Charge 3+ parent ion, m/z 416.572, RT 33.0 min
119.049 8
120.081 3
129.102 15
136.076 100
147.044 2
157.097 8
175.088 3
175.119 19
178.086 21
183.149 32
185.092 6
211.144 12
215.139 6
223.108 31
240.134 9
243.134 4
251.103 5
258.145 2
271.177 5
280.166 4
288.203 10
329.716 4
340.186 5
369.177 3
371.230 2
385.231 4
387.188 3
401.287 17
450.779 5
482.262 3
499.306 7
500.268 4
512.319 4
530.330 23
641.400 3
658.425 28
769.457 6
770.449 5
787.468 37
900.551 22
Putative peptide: YSPLEKEILR
Certainty: high
Molecular formula: C57H94N14O17 | Calculated monoisotopic mass: 1246.6921 Da | Matched intensity: 87% | Bond coverage: 8 of 9 | Neutral mass: 1246.694 Da
Ions assigned: y1 = 175.119 | y2 = 288.203 | y3 = 401.287 | y4 = 530.330 | y5 = 658.425 | y5 2+ = 329.716 | y6 = 787.468 | y7 = 900.551 | y7 2+ = 450.779 | y8 2+ = 499.306 | b2 = 251.103 | y2-NH3 = 271.177 | y4-H2O = 512.319 | y5-NH3 = 641.400 | y6-H2O = 769.457 | y6-H2O 2+ = 385.231 | a2 = 223.108 | int SP-CO = 157.097 | int PL-CO = 183.149 | int SP = 185.092 | int PL = 211.144 | int LE-CO = 215.139 | int EK-H2O = 240.134 | int LE = 243.134 | int EK = 258.145 | int PLE = 340.186 | int EKE-H2O = 369.177 | int LEK = 371.230 | int EKE = 387.188 | int LEKE = 500.268 | Y immonium = 136.076

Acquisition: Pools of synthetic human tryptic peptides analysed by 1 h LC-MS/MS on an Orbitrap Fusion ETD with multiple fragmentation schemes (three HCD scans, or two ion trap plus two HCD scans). Experimental condition: run type: standard. For these spectra the fragmentation method was HCD. The peptides are synthetic standards.